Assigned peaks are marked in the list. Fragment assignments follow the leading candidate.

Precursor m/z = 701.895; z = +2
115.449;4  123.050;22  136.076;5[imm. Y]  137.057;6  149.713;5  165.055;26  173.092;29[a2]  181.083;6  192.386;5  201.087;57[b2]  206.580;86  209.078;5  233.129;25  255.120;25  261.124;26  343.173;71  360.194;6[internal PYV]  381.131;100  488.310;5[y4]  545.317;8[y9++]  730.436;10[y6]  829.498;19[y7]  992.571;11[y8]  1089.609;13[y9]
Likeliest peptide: AELPYVLEEIVK (prob. 99%)
Mods: none; Monoisotopic mass: 1401.7755 Da; Cleavages seen: 6 of 11; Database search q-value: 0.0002; Protein match: DUF655 domain-containing protein (PFDSM3638_09365, A0A5C0XXH2); Observed mass: 1401.775 Da; Order not shown by the fragments: A1-E2, L7-E8, E9-K12

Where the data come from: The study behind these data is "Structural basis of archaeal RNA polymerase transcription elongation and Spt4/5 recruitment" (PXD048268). organism=Pyrococcus furiosus. Sample details: strain: HisOnly; material: His-tag affinity eluate from cell lysate; genotype: plasmid expressing 6xHis-tag only; treatment: pulldown bait: His-tag only (control); time: 12 hours growth; medium: half-strength SME with yeast extract, peptone, pyruvate; setting: 95 °C, anaerobic. Enzyme: trypsin. Mass spectrometer: Q Exactive HF.